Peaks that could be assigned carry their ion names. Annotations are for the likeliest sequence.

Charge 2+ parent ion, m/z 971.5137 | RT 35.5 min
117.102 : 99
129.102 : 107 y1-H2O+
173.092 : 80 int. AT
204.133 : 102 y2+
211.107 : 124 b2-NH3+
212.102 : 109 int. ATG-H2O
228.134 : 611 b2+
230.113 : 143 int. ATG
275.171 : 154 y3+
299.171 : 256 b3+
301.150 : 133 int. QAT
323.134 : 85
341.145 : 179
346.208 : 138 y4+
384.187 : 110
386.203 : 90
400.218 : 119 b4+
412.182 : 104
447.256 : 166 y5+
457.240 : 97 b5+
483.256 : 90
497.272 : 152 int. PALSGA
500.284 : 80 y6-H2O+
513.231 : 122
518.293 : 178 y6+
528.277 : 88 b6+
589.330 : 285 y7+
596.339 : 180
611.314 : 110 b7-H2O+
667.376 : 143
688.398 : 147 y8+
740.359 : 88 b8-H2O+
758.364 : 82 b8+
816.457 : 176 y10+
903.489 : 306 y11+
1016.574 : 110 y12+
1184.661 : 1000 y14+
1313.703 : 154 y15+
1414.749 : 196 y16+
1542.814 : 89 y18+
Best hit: VQATGATEPALSGAVAATAAGK
Match probability: 99%
Formula: C82H140N24O30
Bonds covered: 17 of 21
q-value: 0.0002
Termini: one end was not made by the enzyme
Residues the ladder does not order: V1-Q2, P9-A10, G13-A14, G21-K22

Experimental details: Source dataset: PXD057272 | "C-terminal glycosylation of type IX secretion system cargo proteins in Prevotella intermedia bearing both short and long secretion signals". The sample originates from Prevotella intermedia ATCC 25611 = DSM 20706. Digest: trypsin. Instrument = Orbitrap Fusion Lumos.